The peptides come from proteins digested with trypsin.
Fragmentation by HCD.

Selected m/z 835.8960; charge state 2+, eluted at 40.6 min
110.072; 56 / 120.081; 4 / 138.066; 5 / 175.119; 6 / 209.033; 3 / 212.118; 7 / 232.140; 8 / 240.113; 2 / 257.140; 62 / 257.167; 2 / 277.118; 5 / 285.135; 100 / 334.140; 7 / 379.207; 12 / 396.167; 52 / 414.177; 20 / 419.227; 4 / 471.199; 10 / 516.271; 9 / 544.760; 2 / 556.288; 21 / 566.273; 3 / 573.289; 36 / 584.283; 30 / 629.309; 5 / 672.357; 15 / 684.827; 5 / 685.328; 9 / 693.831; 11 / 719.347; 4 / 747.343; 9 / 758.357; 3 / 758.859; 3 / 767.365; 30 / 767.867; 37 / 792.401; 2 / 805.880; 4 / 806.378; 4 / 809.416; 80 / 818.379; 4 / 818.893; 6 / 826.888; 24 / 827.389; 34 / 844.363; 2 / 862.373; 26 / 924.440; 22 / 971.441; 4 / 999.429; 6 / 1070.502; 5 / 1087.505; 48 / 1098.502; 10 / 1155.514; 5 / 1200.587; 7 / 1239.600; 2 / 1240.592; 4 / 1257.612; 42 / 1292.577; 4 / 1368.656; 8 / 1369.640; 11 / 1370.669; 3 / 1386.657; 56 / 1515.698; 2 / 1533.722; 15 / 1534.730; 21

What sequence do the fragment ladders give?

Precursor: m/z 835.8960; charge: 2+; neutral mass: 1669.777 Da.

Series: y; read from: C-terminus; start: water plus a proton (19.018):
y1 175.119: +156.101 = R
y2 232.140: +57.021 = G
y3 379.207: +147.067 = F
y4 516.271: +137.064 = H
y5 573.289: +57.018 = G
y6 672.357: +99.068 = V
y7 809.416: +137.059 = H
y8 924.440: +115.024 = D
y9 1087.505: +163.065 = Y
y10 1200.587: +113.082 = L/I
y11 1257.612: +57.025 = G
y12 1386.657: +129.045 = E
y13 1533.722: +147.065 = F
From the last y ion to the whole peptide (MH+): 137.06 = H

b series, N-terminal end first, starting from the mass of a proton (1.007):
b2 285.135: +284.128 = a gap that fits F + H (order open)
b3 414.177: +129.042 = E
b4 471.199: +57.022 = G
b5 584.283: +113.084 = L/I
b6 747.343: +163.060 = Y
b7 862.373: +115.030 = D
b8 999.429: +137.056 = H
b9 1098.502: +99.073 = V
b10 1155.514: +57.012 = G
b11 1292.577: +137.063 = H
From the last b ion to the whole peptide (MH+ - H2O): 360.20 = an unresolved gap

HFEGIYDHVGHFGR matches; calculated mass 1669.775 Da. These steps cannot tell L from I.

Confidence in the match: 0.99
Fragment assignments: imm(H) = 110.07, imm(F) = 120.08, y1 = 175.12, y2 = 232.14, a2 = 257.14, int(FE) = 277.12, b2 = 285.14, int(FEG) = 334.14, y3 = 379.21, b3-H2O = 396.17, b3 = 414.18, b4 = 471.20, y4 = 516.27, a5 = 556.29, b5-H2O = 566.27, y5 = 573.29, b5 = 584.28, y11^2 = 629.31, y6 = 672.36, y12-H2O^2 = 684.83, y12-H2O^2 13C = 685.33, y12^2 = 693.83, a6 = 719.35, b6 = 747.34, y13-H2O^2 = 758.36, y13-NH3^2 = 758.86, y13^2 = 767.37, y13^2 13C = 767.87, y7 = 809.42, prec-H2O^2 = 826.89, prec-H2O^2 13C = 827.39, b7-H2O = 844.36, b7 = 862.37, y8 = 924.44, a8 = 971.44, b8 = 999.43, a9 = 1070.50, y9 = 1087.51, b9 = 1098.50, b10 = 1155.51, y10 = 1200.59, y11-H2O = 1239.60, y11-NH3 = 1240.59, y11 = 1257.61, b11 = 1292.58, y12-NH3 = 1369.64, y12 = 1386.66, y13 = 1533.72, y13 13C = 1534.73